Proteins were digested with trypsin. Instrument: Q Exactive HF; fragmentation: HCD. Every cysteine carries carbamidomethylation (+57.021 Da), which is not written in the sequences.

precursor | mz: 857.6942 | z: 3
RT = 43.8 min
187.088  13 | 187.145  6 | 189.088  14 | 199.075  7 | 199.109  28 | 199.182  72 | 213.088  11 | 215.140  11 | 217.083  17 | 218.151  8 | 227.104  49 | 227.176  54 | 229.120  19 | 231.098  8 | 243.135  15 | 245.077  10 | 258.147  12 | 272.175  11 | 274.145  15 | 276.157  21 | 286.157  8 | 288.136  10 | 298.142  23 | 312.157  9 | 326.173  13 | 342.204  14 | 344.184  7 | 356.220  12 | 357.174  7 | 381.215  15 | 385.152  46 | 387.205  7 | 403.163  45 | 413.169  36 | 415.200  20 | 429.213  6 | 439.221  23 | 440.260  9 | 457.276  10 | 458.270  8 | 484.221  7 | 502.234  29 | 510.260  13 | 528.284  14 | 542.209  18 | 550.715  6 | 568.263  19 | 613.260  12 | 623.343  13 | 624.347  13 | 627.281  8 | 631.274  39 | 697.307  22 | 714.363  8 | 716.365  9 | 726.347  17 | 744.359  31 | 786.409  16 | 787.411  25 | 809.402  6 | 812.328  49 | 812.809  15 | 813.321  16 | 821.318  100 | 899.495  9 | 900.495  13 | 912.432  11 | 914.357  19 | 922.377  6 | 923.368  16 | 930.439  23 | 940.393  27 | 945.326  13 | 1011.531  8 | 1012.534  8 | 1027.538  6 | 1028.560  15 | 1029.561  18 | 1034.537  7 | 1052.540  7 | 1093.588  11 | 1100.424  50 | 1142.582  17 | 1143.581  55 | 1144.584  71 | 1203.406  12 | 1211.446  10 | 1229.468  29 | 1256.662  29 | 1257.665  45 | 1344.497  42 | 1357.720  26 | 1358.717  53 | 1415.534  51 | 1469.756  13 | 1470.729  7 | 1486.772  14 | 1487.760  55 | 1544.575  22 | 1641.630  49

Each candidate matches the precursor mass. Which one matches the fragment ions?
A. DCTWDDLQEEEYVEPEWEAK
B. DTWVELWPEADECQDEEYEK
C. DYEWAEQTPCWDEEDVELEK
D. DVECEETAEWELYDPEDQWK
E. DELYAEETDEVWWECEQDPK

B, namely DTWVELWPEADECQDEEYEK. Per candidate, the matched b and y ions number 1 for A, 21 for B, 1 for C, 0 for D and 1 for E.

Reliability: confident
Matched peaks:
ion	m/z
a2	189.09
b2-H2O	199.08
int PE-CO	199.11
int EL-CO	215.14
b2	217.08
int PE	227.10
int VE	229.12
int EL	243.14
int DE	245.08
y2-H2O	258.15
y2	276.16
int WV	286.16
int TW	288.14
int PEA	298.14
int VEL	342.20
b3-H2O	385.15
int TWV	387.21
b3	403.16
int PEAD	413.17
int WVE	415.20
int ELW	429.21
y3	439.22
b4-H2O	484.22
b4	502.23
int WVEL	528.28
int PEADE	542.21
y8++	550.72
y4	568.26
b5-H2O	613.26
b5	631.27
y5	697.31
a6	716.37
b6-H2O	726.35
b6	744.36
y6	812.33
y13-NH3++	812.81
y13++	821.32
b7-H2O	912.43
y14++	914.36
y7-H2O	922.38
y7-NH3	923.37
b7	930.44
y7	940.39
y8	1100.42
y9-H2O	1211.45
y9	1229.47
y10	1344.50
y11	1415.53
y12	1544.58
y13	1641.63
Probably mixed in: LLETIDQLYLEYAK (2+), giving y2 218.15, b2 227.18, b3 356.22, y3 381.22, y4 510.26, y5 623.34, y6 786.41, y7 899.50, y9 1142.58